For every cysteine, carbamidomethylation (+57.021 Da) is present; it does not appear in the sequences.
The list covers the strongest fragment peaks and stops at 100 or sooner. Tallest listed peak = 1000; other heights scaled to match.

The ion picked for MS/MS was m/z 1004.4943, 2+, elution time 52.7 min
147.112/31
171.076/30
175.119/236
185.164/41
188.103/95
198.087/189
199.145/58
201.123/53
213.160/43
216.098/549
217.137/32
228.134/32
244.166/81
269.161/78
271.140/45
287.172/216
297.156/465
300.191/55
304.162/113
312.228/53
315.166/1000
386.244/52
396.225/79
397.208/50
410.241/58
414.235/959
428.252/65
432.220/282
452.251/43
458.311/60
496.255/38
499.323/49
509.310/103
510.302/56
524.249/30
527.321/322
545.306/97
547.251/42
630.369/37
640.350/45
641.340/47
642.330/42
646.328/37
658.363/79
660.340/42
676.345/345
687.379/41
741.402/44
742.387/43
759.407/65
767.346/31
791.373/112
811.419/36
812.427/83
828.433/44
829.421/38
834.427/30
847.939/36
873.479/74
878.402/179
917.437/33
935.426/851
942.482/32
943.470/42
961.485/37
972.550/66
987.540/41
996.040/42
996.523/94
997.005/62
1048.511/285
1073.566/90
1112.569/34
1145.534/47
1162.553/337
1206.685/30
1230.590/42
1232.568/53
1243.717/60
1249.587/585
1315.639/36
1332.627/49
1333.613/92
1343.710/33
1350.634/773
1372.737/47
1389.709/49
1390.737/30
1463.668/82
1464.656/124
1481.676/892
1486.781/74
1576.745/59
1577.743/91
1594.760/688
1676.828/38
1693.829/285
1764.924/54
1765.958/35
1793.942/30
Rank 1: NTVVIMTSNLGSDMIQER [secure]
Modified residues: none
Formula: C82H142N24O30S2
Error: -1.2 ppm
Matched intensity: 83%
Backbone bonds with an ion: 16 of 17
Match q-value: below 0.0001
Protein: Chaperone protein ClpB (clpB, Q7N788)
Protein positions: 711-728
Organism: Photorhabdus laumondii
Precursor neutral mass: 2006.974 Da
Peak identities:
- b3, 315.166
- b4, 414.235
- y13, 1481.676
- y8, 935.426
- y12, 1350.634
- y14, 1594.760
- y11, 1249.587
- b2, 216.098
- b3-18, 297.156
- y5, 676.345
- y10, 1162.553
- b5, 527.321
- y9, 1048.511
- y15, 1693.829
- y3, 432.220
- y1, 175.119
- a3, 287.172
- b2-18, 198.087
- y7, 878.402
- y13-17, 1464.656
- y2, 304.162
- y6, 791.373
- b5-18, 509.310
- y4, 545.306
- a2, 188.103
- y12-17, 1333.613
- y14-17, 1577.743
- b10, 1073.566
- b4-18, 396.225
- b6, 658.363
- b7, 759.407
- VV internal, 199.145
- TVV internal, 300.191
- TV internal, 201.123
- y11-17, 1232.568
- VVI internal, 312.228
- a4, 386.244
- b4-17, 397.208
- a5, 499.323
- b6-17, 641.340
- y10-17, 1145.534
- b6-18, 640.350
- b7-18, 741.402
- b8-18, 828.433
- b7-17, 742.387
- VI internal, 213.160
- VI-28 internal, 185.164
- b8-17, 829.421
- a6, 630.369
- b11-18, 1112.569
- NL internal, 228.134

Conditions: Sample from Photorhabdus laumondii. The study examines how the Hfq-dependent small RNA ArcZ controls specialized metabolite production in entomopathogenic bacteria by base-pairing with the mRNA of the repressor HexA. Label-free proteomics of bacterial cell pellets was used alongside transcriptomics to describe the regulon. Enzyme: trypsin. Instrument = Q Exactive.